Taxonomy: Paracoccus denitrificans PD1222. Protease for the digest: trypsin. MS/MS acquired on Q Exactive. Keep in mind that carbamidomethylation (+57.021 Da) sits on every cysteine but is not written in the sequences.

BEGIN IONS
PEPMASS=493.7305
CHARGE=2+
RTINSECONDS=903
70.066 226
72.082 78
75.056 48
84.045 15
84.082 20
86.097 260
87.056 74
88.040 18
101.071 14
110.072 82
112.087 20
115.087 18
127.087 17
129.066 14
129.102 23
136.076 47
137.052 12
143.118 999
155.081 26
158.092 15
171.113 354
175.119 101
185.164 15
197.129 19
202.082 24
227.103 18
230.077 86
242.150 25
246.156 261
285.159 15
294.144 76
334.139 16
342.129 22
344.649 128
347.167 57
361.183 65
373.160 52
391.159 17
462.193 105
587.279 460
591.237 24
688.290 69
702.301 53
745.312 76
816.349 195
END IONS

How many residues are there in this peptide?
Length: 9 residues.

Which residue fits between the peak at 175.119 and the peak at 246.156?
The separation is 71.037, consistent with alanine (A) at residue mass 71.037.

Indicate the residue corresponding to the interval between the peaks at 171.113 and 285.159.
Observed 114.046, residue mass 114.043, matched to asparagine (N).

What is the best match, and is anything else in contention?
GINDPEDAR - 0.99

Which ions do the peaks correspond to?
a2 at 143.12, y5 at 587.28, b2 at 171.11, y2 at 246.16, immonium L/I at 86.10, immonium P at 70.07, y7 at 816.35, y1 at 175.12, internal ND at 230.08, y5++ at 294.14, immonium N at 87.06, y3 at 361.18, y6 at 702.30, internal ND-CO at 202.08, internal DPE at 342.13, immonium R-NH3 at 112.09, immonium D at 88.04, internal PE at 227.10, y1-NH3 at 158.09, b3 at 285.16, immonium E-H2O at 84.05

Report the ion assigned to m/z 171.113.
At m/z 171.113 the ion is b2, which denotes the first 2 residues (GI), charge 1+.

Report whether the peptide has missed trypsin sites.
There are none.

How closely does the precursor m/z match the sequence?
Since the calculated m/z is 493.7305, the error works out to 0.0 ppm.

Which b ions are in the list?
b2 and b3.